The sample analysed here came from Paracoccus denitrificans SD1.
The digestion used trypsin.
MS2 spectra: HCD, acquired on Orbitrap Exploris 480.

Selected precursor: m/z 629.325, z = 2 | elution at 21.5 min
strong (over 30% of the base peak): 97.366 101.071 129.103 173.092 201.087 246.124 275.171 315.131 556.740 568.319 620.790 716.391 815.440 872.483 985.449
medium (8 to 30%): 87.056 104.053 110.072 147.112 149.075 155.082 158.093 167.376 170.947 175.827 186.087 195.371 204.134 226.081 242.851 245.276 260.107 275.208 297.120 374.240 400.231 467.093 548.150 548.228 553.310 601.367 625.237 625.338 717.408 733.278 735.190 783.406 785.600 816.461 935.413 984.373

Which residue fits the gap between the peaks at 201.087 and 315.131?
The gap is 114.044, which matches asparagine (N), residue mass 114.043.

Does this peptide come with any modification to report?
Modifications to report: none.

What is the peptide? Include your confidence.
1. AENAGVDGAVVAGK, probability 99%

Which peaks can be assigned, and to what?
y10 at 872.483 | b3 at 315.131 | b2 at 201.087 | y1-H2O at 129.103 | a2 at 173.092 | y8 at 716.391 | y3 at 275.171 | y4 at 374.240 | y2 at 204.134 | y1 at 147.112 | y7 at 601.367 | imm N at 87.056 | b3-H2O at 297.120